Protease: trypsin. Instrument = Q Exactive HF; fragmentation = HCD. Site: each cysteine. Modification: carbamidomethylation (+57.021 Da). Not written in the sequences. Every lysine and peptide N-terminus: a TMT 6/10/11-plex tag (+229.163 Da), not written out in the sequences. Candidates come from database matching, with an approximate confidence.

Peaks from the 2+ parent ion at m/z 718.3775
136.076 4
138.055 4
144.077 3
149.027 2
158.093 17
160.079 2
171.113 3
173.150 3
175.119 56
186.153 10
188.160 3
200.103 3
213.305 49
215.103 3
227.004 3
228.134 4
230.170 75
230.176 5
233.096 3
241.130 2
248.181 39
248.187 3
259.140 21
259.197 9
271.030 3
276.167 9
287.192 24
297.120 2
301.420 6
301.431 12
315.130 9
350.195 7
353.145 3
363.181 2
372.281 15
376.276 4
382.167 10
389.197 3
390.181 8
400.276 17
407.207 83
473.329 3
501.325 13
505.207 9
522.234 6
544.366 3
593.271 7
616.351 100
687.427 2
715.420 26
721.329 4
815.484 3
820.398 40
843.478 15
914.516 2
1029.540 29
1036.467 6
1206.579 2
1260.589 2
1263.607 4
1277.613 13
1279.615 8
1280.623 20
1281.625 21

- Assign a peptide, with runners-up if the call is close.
  GLTDVQADMTR - almost certain

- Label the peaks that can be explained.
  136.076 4 none
138.055 4 none
144.077 3 none
149.027 2 none
158.093 17 y1-17
160.079 2 none
171.113 3 none
173.150 3 none
175.119 56 y1
186.153 10 none
188.160 3 none
200.103 3 internal QA
213.305 49 none
215.103 3 internal DV
227.004 3 none
228.134 4 internal VQ
230.170 75 intact tag
230.176 5 none
233.096 3 internal MT
241.130 2 none
248.181 39 none
248.187 3 none
259.140 21 y2-17
259.197 9 a1
271.030 3 none
276.167 9 y2
287.192 24 b1
297.120 2 none
301.420 6 none
301.431 12 none
315.130 9 internal QAD
350.195 7 none
353.145 3 none
363.181 2 none
372.281 15 a2
376.276 4 none
382.167 10 none
389.197 3 y3-18
390.181 8 y3-17
400.276 17 b2
407.207 83 y3
473.329 3 a3
501.325 13 b3
505.207 9 y4-17
522.234 6 y4
544.366 3 none
593.271 7 y5
616.351 100 b4
687.427 2 a5
715.420 26 b5
721.329 4 y6
815.484 3 a6
820.398 40 y7
843.478 15 b6
914.516 2 b7
1029.540 29 b8
1036.467 6 y9
1206.579 2 none
1260.589 2 none
1263.607 4 none
1277.613 13 none
1279.615 8 none
1280.623 20 none
1281.625 21 none

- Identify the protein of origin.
  Ciliary rootlet coiled-coil protein 2 (Crocc2, F6XLV1), residues 245 to 255.